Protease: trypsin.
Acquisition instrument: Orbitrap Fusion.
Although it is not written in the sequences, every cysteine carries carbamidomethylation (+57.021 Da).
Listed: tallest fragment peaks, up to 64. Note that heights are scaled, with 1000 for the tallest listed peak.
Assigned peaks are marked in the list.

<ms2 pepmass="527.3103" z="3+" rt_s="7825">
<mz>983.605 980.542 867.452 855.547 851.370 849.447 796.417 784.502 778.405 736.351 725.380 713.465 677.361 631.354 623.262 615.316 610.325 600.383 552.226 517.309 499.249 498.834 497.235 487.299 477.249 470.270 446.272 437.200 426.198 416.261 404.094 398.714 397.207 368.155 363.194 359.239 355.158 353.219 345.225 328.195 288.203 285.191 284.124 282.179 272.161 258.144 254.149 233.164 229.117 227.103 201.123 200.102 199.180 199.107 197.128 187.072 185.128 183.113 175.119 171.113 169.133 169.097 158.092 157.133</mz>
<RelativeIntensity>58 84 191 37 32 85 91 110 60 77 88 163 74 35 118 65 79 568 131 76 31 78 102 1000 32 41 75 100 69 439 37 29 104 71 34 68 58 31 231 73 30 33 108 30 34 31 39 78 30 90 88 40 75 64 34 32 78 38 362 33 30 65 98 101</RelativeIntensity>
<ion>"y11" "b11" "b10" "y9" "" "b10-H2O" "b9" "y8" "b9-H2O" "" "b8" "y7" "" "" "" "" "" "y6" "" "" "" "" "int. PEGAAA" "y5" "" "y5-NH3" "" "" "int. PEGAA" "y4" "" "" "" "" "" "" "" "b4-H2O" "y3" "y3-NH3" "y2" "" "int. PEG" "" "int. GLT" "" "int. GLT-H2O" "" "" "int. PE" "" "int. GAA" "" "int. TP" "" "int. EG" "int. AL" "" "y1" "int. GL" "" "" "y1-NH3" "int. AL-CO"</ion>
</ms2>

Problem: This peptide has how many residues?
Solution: The peptide has 17 residues.

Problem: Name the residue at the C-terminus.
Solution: R (arginine).

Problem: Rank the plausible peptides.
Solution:
#1 VGLTPEGAAALIAAGLR 0.99

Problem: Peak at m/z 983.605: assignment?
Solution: m/z 983.605 is labelled y11, which refers to the last 11 residues (GAAALIAAGLR), charge 1+.

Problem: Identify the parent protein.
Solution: Saccharopine dehydrogenase [NAD(+), L-lysine-forming] (lkr, Q5LNA5, Ruegeria pomeroyi), residues 17 to 33.